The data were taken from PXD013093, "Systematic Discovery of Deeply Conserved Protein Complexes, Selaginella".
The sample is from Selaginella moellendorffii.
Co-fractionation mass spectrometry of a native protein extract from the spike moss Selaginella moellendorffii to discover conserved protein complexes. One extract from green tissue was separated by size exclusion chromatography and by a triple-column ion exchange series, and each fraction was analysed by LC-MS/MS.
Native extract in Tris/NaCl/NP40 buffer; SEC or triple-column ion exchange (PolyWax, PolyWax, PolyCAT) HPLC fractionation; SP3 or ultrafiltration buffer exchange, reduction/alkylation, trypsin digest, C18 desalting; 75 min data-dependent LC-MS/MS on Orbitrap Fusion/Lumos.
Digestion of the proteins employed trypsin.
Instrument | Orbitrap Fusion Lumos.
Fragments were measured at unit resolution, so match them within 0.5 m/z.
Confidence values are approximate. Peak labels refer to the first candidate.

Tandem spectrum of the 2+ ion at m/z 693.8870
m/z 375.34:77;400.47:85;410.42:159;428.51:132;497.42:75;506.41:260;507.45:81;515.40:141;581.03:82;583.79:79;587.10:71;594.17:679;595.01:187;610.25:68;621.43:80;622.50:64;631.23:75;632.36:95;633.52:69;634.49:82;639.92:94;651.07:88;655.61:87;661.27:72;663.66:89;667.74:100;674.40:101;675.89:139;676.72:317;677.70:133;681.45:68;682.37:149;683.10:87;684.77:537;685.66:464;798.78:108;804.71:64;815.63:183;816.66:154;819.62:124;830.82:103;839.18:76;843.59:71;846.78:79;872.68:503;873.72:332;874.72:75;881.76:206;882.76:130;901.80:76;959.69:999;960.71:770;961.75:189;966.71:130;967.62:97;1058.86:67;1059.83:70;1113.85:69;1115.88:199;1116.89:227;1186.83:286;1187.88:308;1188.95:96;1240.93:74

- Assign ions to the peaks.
  y3	375.34
y4	506.41
y7	815.63
y8	872.68
y9	959.69
y10	1058.86
y11	1115.88
y12	1186.83
y12^2	594.17
b5	428.51
b6	515.40
b10	881.76
b13	1240.93
b5-H2O	410.42
b6-H2O	497.42
a5	400.47
parent-H2O^2	684.77
y4 13C	507.45
y8 13C	873.72
b10 13C	882.76
y9 13C	960.71

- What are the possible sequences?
  #1 TVAGVSGPLVMLDK: 99%

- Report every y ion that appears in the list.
  y3, y4, y7, y8, y9, y10, y11 and y12.

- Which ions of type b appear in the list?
  b5, b6, b10 and b13.